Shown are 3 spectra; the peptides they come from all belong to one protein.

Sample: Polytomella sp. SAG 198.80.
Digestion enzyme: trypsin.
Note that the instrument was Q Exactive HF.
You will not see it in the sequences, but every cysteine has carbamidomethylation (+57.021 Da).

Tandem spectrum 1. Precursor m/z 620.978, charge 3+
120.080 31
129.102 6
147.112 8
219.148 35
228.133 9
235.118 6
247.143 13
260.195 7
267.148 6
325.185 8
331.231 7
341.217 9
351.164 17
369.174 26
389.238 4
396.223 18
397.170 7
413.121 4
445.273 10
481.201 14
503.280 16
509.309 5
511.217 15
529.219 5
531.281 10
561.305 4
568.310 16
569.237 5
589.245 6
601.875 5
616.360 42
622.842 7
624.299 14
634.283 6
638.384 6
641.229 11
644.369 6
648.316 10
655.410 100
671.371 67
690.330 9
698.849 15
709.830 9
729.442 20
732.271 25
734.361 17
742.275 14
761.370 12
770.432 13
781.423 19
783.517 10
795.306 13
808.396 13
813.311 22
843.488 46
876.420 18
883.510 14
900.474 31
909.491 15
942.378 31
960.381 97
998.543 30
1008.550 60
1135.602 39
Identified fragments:
mz,ion
147.112,y1 +K
260.195,y2 +I
331.231,y3 +A
445.273,y4 +N
655.410,y6 +PL
770.432,y7 +D
883.510,y8 +L
998.543,y9 +D
1135.602,y10 +H
568.310,y10++
648.316,y11++ +C
698.849,y12++ +T
734.361,y13++ +A
247.143,b2 +VF
129.102,y1-H2O
638.384,y6-NH3
690.330,y12-NH3++
960.381,b8-H2O
219.148,a2
325.185,internal-PLN
396.223,internal-PLNA
413.121,internal-CHD
481.201,internal-HDLD
120.080,imm F
Peptide candidates:
  VFFATCHDLDPLNAIK [0.99]

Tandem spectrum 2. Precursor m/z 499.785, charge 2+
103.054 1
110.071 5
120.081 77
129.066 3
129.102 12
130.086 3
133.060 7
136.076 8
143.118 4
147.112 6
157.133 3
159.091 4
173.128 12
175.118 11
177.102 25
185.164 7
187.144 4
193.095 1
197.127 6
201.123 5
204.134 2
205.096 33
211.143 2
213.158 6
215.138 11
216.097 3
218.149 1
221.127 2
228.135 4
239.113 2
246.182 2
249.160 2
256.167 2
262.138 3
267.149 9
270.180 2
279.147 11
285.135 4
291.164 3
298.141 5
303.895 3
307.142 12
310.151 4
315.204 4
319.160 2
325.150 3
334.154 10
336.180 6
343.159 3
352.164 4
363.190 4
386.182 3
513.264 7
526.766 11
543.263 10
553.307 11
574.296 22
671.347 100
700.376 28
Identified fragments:
mz,ion
147.112,y1 +K
204.134,y2 +G
291.164,y3 +S
574.296,y5 +PW
671.347,y6 +P
336.180,y6++
215.138,b2 +IT
129.102,y1-H2O
130.086,y1-NH3
197.127,b2-H2O
187.144,a2
159.091,imm W
Peptide candidates:
  ITIPPWSGK [0.99]

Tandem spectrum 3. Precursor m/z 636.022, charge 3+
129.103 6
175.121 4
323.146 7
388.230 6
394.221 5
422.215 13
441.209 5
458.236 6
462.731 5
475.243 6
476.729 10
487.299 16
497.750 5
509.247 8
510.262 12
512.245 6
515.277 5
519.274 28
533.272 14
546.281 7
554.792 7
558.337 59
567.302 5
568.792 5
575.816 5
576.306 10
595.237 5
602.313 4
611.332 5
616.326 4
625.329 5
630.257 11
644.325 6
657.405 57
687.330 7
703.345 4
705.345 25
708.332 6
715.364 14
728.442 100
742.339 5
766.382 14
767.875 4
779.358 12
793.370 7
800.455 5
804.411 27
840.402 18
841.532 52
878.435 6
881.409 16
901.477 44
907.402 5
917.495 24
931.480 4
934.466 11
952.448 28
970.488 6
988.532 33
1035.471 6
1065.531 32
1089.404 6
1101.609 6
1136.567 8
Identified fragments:
mz,ion
175.121,y1 +R
388.230,y3 +VN
487.299,y4 +V
558.337,y5 +A
657.405,y6 +V
728.442,y7 +A
841.532,y8 +L
323.146,b4
422.215,b5 +V
509.247,b6 +S
766.382,b8 +KE
881.409,b9 +D
441.209,b9++
952.448,b10 +A
476.729,b10++
1065.531,b11 +L
533.272,b11++
625.329,b13++ +LA
616.326,b13-H2O++
394.221,a5
Peptide candidates:
  AGGHVSKEDALLAVAVVNR [0.99]

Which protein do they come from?
Alpha-glucan water dikinase phosphohistidine-like domain-containing protein (PPAR00522_LOCUS11336, A0A7S0UXT4, Polytomella parva).

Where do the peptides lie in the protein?
AGGHVSKEDALLAVAVVNR (50-68), VFFATCHDLDPLNAIK (209-224), ITIPPWSGK (294-302).

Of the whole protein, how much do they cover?
The peptides include 44 of the 396 residues of the protein (11%).